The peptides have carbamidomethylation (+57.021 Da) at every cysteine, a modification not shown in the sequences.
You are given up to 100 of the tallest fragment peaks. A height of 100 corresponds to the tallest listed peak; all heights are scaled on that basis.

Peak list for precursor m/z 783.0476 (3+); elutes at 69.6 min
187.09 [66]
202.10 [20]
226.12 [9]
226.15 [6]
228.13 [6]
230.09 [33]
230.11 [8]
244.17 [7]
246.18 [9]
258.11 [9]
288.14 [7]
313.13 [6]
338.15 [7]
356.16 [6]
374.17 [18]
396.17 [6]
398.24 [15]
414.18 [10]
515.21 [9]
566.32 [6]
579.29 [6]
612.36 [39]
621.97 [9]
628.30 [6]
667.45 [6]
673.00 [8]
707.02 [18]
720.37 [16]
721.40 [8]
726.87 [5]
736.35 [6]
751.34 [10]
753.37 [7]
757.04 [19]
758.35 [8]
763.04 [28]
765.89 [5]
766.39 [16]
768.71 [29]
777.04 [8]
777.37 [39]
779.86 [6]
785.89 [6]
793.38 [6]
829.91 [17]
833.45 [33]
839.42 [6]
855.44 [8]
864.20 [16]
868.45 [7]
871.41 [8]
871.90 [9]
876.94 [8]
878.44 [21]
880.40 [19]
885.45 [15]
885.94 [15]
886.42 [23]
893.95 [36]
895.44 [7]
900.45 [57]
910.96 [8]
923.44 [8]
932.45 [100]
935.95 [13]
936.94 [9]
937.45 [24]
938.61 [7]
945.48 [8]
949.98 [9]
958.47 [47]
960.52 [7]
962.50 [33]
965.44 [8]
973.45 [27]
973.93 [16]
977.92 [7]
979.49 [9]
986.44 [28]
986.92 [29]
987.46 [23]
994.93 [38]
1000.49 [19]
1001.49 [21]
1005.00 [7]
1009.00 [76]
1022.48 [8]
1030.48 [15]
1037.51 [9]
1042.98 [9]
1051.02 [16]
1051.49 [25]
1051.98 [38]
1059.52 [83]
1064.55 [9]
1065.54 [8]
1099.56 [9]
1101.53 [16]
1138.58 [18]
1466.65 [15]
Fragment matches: y2 at 246.18 | y6 at 720.37 | y7 at 833.45 | y8 at 962.50 | y9 at 1099.56 | y12^2 at 765.89 | y13^2 at 829.91 | y14^2 at 893.95 | y15^2 at 958.47 | y16^2 at 1009.00 | y16^3 at 673.00 | y17^2 at 1059.52 | b1 at 230.09 | b8 at 1101.53 | b15^2 at 994.93 | b16^2 at 1051.49 | y8-NH3 at 945.48 | y14-NH3^2 at 885.45 | y15-NH3^2 at 949.98 | y16-NH3^2 at 1000.49 | y17-NH3^2 at 1051.02 | b2-H2O at 313.13 | b3-H2O at 414.18 | b15-NH3^2 at 986.44 | b16-NH3^2 at 1042.98 | a1 at 202.10 | precursor-H2O^3 at 777.04 | precursor-NH3^3 at 777.37
Hits:
1. [Carbamyl]-WTTEQQQRFHEICSNLVK | 99%
Modified residues: carbamylation on the N-terminus
Explained intensity: 39%
Backbone bonds with an ion: 13 of 17
Protein match: ADP-ribosylation factor-like protein 6-interacting protein 1 (ARL6IP1, Q15041)
Order taken from the database: Q7-R8, C13-N15, V17-K18

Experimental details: Sample: Homo sapiens. Experimental condition: strain: U2OS; treatment: untreated; time: 0 h; extract: His10-SUMO-2 conjugate purification (denaturing). Proteins were digested with trypsin. The fragments were produced by HCD.